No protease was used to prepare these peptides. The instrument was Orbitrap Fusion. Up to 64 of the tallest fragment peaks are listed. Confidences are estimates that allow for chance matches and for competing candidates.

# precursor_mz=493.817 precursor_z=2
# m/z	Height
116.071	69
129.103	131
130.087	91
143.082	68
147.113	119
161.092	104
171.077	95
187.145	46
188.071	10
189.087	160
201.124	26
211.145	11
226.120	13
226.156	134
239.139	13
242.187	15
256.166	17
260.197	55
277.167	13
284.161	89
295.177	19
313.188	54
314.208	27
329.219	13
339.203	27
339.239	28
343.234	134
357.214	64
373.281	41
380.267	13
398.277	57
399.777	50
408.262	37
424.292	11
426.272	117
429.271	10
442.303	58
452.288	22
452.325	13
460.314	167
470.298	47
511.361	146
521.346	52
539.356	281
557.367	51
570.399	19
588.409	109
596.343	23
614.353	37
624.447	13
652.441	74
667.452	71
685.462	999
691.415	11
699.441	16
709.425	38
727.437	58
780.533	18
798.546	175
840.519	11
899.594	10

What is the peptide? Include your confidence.
STLPKSLLK (99%)

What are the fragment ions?
685.462: y(6)
539.356: int PKSLL
798.546: y(7)
460.314: y(4)
189.087: b(2)
343.234: y(6)^2
226.156: int PK
129.103: y(1)-H2O
147.113: y(1)
426.272: int LPKS
588.409: y(5)
161.092: a(2)
171.077: b(2)-H2O
130.087: y(1)-NH3
284.161: b(3)-H2O
667.452: y(6)-H2O
442.303: y(4)-H2O
727.437: b(7)
260.197: y(2)
313.188: int PKS
399.777: y(7)^2
373.281: y(3)
709.425: b(7)-H2O
614.353: b(6)
339.239: int LPK
314.208: int SLL
201.124: int SL
596.343: b(6)-H2O
570.399: y(5)-H2O
295.177: int PKS-H2O
780.533: y(7)-H2O
699.441: a(7)
242.187: y(2)-H2O
329.219: int KSL
211.145: int LP
840.519: b(8)
899.594: y(8)